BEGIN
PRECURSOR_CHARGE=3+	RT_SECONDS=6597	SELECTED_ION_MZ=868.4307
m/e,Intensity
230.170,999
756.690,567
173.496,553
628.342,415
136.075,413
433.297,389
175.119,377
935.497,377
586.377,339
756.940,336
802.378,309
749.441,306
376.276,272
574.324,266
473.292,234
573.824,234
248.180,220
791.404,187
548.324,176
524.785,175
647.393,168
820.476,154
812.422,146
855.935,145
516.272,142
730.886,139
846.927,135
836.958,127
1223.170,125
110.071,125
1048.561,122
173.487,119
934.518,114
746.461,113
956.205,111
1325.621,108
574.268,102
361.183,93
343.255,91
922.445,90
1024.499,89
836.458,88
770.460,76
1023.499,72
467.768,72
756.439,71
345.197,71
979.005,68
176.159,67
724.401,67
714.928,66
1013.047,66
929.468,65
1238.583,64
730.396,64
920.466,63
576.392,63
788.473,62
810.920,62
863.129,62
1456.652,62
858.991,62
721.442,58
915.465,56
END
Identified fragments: 175.119 -> y1 +R, 361.183 -> y3 +AD, 628.342 -> y6 +PGI, 791.404 -> y7 +Y, 922.445 -> y8 +M, 1023.499 -> y9 +T, 1238.583 -> y12 +GGT, 1325.621 -> y13 +S, 1456.652 -> y14 +M, 473.292 -> b2 +K[TMT6plex]D, 586.377 -> b3 +L, 749.441 -> b4 +Y, 820.476 -> b5 +A, 934.518 -> b6 +N, 467.768 -> b6++, 1048.561 -> b7 +N, 524.785 -> b7++, 574.324 -> b8++ +V, 516.272 -> b7-NH3++, 721.442 -> a4, 136.075 -> immonium Y, 230.170 -> tag ion, 1024.499 -> y9 iso1
Leading candidate: K[TMT6plex]DLYANNVMSGGTTMYPGIADR
ID confidence: 0.80
Close rivals: [TMT6plex]-KDLYANNVMSGGTTMYPGIADR (0.20)
Too few site-determining ions to place the modification firmly.

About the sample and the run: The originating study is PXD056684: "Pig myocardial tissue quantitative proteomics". Organism: Sus scrofa domesticus. Sample conditions: strain: Large White; material: myocardial tissue. enzyme=trypsin. Instrument = Orbitrap Fusion; fragmentation = HCD.